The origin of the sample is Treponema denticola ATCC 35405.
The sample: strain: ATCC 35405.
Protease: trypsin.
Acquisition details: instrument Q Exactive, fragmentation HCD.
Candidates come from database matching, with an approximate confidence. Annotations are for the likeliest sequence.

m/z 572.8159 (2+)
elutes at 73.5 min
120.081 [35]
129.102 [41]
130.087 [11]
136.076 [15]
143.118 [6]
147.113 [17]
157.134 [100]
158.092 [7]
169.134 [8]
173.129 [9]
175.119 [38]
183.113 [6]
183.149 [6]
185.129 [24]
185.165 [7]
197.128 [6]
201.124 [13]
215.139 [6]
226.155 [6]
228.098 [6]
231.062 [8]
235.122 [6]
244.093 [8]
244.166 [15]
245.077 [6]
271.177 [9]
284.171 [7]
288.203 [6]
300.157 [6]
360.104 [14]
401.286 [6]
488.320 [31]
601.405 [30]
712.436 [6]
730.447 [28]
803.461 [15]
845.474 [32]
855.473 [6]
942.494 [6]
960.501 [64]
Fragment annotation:
175.12	y1 +R
288.20	y2 +L
401.29	y3 +L
488.32	y4 +S
601.41	y5 +I
730.45	y6 +E
845.47	y7 +D
960.50	y8 +D
185.13	b2 +AL
300.16	b3 +D
158.09	y1-NH3
271.18	y2-NH3
712.44	y6-H2O
942.49	y8-H2O
157.13	a2
173.13	int IS-CO
183.11	int IS-H2O
201.12	int IS
231.06	int DD
245.08	int DE
360.10	int DDE
Match: ALDDEISLLR (confidence 99%)
PTMs: none
Calculated mass: 1143.6136 Da
Precursor error: +3.2 ppm
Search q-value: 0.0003
Protein match: 4-hydroxy-3-methylbut-2-en-1-yl diphosphate synthase (flavodoxin) (ispG, Q73N90)
Position in protein: 167-176
Protein's organism: Treponema denticola
Neutral mass: 1143.617 Da